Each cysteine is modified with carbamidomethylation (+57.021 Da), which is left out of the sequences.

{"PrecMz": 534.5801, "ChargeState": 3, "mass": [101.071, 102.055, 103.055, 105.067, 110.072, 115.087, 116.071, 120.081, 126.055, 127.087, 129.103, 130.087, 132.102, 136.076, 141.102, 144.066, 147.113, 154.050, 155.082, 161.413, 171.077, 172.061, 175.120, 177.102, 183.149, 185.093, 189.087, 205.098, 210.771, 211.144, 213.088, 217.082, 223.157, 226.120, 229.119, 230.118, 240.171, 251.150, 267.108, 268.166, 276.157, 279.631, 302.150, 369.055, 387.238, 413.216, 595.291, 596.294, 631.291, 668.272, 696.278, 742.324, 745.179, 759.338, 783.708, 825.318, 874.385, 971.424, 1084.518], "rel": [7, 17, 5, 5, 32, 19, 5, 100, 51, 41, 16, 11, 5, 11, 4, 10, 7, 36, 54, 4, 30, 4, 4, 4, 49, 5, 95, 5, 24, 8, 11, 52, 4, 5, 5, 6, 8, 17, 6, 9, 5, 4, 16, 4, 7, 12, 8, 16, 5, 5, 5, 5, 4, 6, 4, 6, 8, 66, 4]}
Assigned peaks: 147.113 y1, 276.157 y2, 413.216 y3, 631.291 y5, 759.338 y6, 874.385 y7, 971.424 y8, 1084.518 y9, 217.082 b2, 129.103 y1-H2O, 130.087 y1-NH3, 742.324 y6-NH3, 189.087 a2, 127.087 internal GP-CO, 155.082 internal GP, 177.102 internal FG-CO, 183.149 internal PL-CO, 185.093 internal PD-CO, 205.098 internal FG, 211.144 internal PL, 213.088 internal PD, 267.108 internal HE, 268.166 internal GPL, 302.150 internal FGP, 696.278 internal PDQSMH, 101.071 Imm-Q, 102.055 Imm-E, 110.072 Imm-H, 120.081 Imm-F
ID: SEFGPLPDQSMHEK
Probability correct: 99%
Monoisotopic mass: 1600.7192 Da; Intensity explained: 67%; Backbone bonds with an ion: 9 of 13; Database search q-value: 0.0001; Protein's organism: Cupriavidus necator; Measured neutral mass: 1600.718 Da

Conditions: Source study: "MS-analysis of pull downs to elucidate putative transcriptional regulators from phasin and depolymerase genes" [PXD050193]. The analysed material came from Cupriavidus necator H16. Proteins were cut into peptides with trypsin. What were the spectra measured on? Q Exactive HF. Processing: isotope clusters collapsed and converted to charge 1; other peaks left as measured.